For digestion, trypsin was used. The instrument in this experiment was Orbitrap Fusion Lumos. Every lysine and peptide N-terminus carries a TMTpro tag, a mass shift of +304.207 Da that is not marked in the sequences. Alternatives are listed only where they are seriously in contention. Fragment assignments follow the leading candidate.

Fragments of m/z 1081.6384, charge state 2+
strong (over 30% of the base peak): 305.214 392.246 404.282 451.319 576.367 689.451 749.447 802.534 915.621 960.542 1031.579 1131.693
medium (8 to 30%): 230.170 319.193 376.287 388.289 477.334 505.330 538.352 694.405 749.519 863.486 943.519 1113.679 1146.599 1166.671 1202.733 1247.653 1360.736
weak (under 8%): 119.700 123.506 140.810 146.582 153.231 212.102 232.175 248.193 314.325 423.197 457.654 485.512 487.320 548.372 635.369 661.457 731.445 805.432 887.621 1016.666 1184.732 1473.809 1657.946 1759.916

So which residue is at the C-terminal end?
Residue: lysine (K).

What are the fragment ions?
451.319 y1, 538.352 y2, 749.447 y4, 863.486 y5, 960.542 y6, 1031.579 y7, 1146.599 y8, 1247.653 y9, 1360.736 y10, 1473.809 y11, 1657.946 y13, 392.246 b1, 505.330 b2, 576.367 b3, 689.451 b4, 802.534 b5, 915.621 b6, 1016.666 b7, 1131.693 b8, 1202.733 b9, 635.369 y3-NH3, 943.519 y6-NH3, 487.320 b2-H2O, 1113.679 b8-H2O, 477.334 a2, 548.372 a3, 661.457 a4, 887.621 a6, 212.102 int(PN), 423.197 int(PNPN), 305.214 tag ion

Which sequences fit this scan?
SIALLLTDAPNPNSK [99%]

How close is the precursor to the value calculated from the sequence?
Using the theoretical m/z of 1081.6375, one obtains an error of +0.9 ppm.

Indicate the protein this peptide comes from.
Synaptopodin-2 (Synpo2, Q91YE8), residues 368 to 382.

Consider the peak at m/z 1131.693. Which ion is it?
Assignment for m/z 1131.693: b8, i.e. the first 8 residues (SIALLLTD), charge 1+.